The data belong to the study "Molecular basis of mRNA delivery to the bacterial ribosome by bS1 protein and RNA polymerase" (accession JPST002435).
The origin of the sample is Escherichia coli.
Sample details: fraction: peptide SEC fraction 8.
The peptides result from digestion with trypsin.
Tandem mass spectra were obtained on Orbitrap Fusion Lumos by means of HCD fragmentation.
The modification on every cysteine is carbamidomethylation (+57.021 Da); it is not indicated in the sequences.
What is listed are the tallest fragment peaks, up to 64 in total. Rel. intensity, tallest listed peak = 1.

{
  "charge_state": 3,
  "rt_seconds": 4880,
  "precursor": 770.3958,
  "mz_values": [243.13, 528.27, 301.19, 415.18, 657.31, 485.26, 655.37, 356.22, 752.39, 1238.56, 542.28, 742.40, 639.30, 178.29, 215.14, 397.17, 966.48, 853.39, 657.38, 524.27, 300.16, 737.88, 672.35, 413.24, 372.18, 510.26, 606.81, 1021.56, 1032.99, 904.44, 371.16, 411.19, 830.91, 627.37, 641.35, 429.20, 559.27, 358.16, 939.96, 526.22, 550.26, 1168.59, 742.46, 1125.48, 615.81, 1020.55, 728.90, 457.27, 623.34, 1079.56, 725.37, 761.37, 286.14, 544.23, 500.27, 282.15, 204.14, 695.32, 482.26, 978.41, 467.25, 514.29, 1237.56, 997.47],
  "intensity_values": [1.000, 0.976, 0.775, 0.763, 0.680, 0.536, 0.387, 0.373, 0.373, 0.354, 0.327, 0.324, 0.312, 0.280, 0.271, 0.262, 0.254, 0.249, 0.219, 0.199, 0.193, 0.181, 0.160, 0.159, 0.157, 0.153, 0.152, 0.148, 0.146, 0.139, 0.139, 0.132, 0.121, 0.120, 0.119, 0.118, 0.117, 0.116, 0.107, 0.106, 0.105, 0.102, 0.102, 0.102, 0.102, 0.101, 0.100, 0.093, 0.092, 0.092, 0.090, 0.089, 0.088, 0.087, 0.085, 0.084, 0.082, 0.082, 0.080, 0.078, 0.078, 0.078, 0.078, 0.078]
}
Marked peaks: 695.32 = y5+, 853.39 = y7+ +SA, 966.48 = y8+ +L, 1079.56 = y9+ +I, 559.27 = b11++, 615.81 = b12++ +I, 672.35 = b13++ +I, 728.90 = b14++ +L, 550.26 = b11-H2O++, 606.81 = b12-H2O++
Candidates:
- YAGQDKVNPGSIILSAEM[+15.9949]MLR (confidence 0.45)
- YAGQDKVNPGSIILSAEMM[+15.9949]LR (confidence 0.45)
From protein: Isocitrate dehydrogenase [NADP] (icd, P08200) | Measured neutral mass: 2308.166 Da